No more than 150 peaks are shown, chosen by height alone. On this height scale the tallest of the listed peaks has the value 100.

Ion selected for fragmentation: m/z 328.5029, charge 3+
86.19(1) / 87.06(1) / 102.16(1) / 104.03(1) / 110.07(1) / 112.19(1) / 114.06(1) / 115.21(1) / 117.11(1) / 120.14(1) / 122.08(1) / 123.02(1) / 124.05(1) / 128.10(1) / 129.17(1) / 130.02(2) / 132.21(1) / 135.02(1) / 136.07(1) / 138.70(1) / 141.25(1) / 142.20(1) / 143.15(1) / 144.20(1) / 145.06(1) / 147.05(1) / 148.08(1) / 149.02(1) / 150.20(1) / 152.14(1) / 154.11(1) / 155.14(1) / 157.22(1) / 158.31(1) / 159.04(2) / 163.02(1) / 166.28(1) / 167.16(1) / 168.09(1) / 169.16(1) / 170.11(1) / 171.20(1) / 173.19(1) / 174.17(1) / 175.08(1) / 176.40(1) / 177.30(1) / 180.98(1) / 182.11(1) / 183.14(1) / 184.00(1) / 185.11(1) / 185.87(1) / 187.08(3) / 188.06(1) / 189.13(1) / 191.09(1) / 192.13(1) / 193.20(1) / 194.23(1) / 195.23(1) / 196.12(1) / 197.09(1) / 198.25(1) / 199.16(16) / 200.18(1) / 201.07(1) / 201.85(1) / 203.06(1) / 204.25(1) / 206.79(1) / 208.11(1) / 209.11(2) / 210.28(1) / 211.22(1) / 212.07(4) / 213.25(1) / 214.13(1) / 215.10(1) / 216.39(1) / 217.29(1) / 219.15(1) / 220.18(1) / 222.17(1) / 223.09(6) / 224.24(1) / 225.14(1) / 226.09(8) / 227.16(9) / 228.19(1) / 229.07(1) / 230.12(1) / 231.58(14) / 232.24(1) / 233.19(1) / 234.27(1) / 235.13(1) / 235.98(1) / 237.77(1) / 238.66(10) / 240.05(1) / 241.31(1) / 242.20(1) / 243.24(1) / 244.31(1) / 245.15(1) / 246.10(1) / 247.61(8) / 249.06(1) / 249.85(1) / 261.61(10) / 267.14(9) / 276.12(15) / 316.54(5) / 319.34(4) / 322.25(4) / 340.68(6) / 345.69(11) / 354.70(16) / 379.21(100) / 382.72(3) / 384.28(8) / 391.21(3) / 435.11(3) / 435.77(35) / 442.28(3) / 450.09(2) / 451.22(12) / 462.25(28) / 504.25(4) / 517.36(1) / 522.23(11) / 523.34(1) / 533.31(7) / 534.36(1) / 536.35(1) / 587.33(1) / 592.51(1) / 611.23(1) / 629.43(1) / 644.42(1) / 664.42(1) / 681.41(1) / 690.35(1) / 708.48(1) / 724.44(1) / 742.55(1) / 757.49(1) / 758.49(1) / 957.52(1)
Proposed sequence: AHIEAWEK - very strong
Modified residues: none; Chemical formula: C45H66N12O13; Precursor error: -0.4 ppm; Bond coverage: 5 of 7; Source protein: Uncharacterized protein (NWMN_0347, A0A0H3K6W6); Location: 111-118; Order not shown by the fragments: A1-H2, E7-K8
Ion assignments:
y1-17 130.02
immonium W 159.04
b2 209.11
b4(2+) 226.09
y3(2+) 231.58
b5(2+) 261.61
y4(2+) 267.14
y2 276.12
b3 322.25
b6-18(2+) 345.69
b6(2+) 354.70
y6-18(2+) 379.21
b4 451.22
y3 462.25
b5-18 504.25
b5 522.23
b5+i 523.34
y4 533.31
y4+i 534.36

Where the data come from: The sample was prepared from Staphylococcus aureus subsp. aureus str. Newman. Sample conditions: strain: Newman; material: cells; medium: chemically defined medium without methionine; treatment: methionine addition after methionine deprivation; dose: 10 mM methionine. Proteins were cut into peptides with trypsin. Low-resolution MS/MS; allow 0.5 m/z on fragment masses.